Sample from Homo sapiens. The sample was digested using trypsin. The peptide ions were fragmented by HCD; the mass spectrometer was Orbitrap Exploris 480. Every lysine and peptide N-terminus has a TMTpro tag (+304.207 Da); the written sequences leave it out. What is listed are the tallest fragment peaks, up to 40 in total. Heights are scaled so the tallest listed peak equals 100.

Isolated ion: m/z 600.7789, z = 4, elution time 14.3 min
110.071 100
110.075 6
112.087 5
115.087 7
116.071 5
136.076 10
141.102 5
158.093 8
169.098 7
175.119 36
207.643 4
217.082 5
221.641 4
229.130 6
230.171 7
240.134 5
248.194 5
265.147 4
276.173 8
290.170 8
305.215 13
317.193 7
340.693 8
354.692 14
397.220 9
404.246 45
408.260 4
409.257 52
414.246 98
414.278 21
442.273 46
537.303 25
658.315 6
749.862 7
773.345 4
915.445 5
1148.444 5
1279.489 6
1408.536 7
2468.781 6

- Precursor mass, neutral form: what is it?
  The m/z less the proton mass (1.00728), all multiplied by 4, is 2399.086 Da.

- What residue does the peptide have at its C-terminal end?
  The residue is arginine (R).

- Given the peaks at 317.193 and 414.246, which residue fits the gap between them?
  They sit 97.053 apart, and that matches proline (P) (residue mass 97.053).

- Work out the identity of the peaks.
  y1 +R 175.119; y3 +AA 317.193; y4 +P 414.246; y6 +ED 658.315; y7 +D 773.345; b1 +H 442.273; b1 2+ 221.641; b2 2+ +H 290.170; b3 2+ +E 354.692; b9 2+ 749.862; y1-NH3 158.093; y2-NH3 229.130; y4-NH3 397.220; a1 414.278; internal PA-CO 141.102; internal PA 169.098; internal PAA 240.134; immonium H 110.071; immonium R-NH3 112.087; immonium Y 136.076; cleaved tag 305.215

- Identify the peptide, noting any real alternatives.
  HHEMPREYNEDEDPAAR
Confidence in the match: firm

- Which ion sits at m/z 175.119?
  The ion y1 gives the peak at m/z 175.119; it corresponds to the last residue (R), charge 1+.